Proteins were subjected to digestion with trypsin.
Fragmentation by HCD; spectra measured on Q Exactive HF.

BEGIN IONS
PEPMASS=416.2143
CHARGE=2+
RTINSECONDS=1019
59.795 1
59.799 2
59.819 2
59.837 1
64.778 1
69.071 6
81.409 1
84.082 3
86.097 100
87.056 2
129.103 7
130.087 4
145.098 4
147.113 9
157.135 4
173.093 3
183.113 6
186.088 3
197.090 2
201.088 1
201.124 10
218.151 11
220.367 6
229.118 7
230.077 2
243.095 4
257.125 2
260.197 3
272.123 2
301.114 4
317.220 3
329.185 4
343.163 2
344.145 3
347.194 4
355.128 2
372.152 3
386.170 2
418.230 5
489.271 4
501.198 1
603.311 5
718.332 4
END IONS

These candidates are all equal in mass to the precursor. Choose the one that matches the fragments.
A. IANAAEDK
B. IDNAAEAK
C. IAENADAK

Choose B, IDNAAEAK. Totals of matched b and y ions: 2 for A, 9 for B and 3 for C.

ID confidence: 0.99
Fragment matches:
84.082 immonium K-17
86.097 immonium L/I
87.056 immonium N
129.103 y1-18
130.087 y1-17
147.113 y1
173.093 int. AE-28
186.088 int. NA
201.088 int. AE
201.124 a2
218.151 y2
229.118 b2
230.077 int. DN
257.125 int. NAA
272.123 int. AAE
301.114 int. DNA
329.185 y3-18
343.163 b3
347.194 y3
372.152 int. DNAA
386.170 int. NAAE
418.230 y4
489.271 y5
603.311 y6
718.332 y7